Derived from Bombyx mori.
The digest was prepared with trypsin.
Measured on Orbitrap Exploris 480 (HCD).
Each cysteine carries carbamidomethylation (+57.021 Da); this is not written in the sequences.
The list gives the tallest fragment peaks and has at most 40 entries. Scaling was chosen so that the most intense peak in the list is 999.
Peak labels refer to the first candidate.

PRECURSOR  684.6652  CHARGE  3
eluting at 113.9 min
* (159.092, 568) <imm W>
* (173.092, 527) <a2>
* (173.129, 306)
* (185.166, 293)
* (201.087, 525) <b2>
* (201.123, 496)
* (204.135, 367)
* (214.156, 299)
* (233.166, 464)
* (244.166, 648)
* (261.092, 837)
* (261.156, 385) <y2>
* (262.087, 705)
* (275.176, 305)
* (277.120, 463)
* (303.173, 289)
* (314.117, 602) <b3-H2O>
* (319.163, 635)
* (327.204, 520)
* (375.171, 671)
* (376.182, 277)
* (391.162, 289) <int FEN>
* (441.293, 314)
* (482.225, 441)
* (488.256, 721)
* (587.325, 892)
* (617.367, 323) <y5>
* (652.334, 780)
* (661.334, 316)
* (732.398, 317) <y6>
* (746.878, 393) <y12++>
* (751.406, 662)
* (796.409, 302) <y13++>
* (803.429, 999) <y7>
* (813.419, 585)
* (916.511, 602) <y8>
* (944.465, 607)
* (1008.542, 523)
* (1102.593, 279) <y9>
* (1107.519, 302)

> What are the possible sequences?
EAMEVFENWLADLDKNK 0.99